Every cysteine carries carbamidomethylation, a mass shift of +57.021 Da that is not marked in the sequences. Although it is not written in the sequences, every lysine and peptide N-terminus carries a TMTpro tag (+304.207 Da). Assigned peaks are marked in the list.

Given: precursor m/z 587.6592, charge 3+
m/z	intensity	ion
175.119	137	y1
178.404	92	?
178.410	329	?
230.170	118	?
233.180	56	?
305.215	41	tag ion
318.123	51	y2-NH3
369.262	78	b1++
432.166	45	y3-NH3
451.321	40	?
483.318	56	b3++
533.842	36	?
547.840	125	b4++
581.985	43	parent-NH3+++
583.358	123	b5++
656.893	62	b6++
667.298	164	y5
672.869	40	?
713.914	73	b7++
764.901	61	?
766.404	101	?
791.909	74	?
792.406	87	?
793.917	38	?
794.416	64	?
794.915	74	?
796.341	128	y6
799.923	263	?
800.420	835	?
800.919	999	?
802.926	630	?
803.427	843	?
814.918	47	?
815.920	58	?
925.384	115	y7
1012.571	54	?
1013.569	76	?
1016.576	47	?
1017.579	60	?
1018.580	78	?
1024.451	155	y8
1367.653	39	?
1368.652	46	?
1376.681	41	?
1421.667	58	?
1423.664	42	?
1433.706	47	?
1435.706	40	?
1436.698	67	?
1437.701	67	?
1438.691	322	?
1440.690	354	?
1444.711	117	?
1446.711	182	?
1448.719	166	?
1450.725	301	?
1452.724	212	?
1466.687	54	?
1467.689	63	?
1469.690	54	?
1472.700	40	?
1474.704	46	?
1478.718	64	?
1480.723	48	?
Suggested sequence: KVEEAFNCR
Confidence: 99%
Competing matches: none
Molecular formula: C64[13C]14H127N17[15N]4O22S | Monoisotopic mass: 1759.9536 Da | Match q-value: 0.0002 | Protein match: Thimet oligopeptidase (THOP1, P52888) | Protein positions: 239-247 | Protein's organism: Homo sapiens

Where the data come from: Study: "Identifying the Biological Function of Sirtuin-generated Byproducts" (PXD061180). The material is from Homo sapiens. Conditions of this sample: strain: HCT116; material: cell lysate; extract: soluble fraction after 48-58 °C heat gradient; multiplexed treatments: water control, O-acetyl-ADP-ribose, ADP-ribose, nicotinamide, NAD, AMP (1 mM each). Proteolysis: trypsin. Run on Orbitrap Fusion Lumos, fragmented with HCD.